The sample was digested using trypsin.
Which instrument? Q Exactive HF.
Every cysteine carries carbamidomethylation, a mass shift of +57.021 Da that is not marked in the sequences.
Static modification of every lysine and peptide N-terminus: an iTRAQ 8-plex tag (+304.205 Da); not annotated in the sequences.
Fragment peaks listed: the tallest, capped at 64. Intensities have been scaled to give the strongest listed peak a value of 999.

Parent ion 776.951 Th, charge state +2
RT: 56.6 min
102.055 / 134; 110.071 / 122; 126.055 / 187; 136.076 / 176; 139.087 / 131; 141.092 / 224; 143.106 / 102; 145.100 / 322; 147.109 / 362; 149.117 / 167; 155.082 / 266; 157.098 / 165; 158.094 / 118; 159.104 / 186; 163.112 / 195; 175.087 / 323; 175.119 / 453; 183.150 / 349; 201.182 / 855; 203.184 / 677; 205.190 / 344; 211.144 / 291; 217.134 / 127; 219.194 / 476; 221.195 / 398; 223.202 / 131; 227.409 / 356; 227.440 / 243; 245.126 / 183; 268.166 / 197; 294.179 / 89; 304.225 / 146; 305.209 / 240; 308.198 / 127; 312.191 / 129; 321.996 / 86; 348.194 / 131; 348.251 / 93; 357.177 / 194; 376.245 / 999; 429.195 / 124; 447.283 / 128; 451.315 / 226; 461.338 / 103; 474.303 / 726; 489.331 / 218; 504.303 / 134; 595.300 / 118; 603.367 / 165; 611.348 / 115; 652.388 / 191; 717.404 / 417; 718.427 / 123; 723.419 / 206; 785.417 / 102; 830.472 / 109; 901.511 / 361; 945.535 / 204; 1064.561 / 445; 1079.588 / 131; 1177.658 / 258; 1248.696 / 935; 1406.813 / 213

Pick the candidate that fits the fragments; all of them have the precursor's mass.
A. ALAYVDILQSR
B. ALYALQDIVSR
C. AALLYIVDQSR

B (ALYALQDIVSR). Matched fragment ions of the b and y series: 6 for A, 10 for B and 4 for C.

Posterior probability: 99%
Peak annotations: b1 376.25 | y4 474.30 | y1 175.12 | y9 1064.56 | y8 901.51 | y10 1177.66 | whole tag 305.21 | b2 489.33 | internal-LQD 357.18 | b3 652.39 | y2-NH3 245.13 | immonium Y 136.08 | b7 1079.59 | y1-NH3 158.09 | y7 830.47 | a2 461.34 | a1 348.25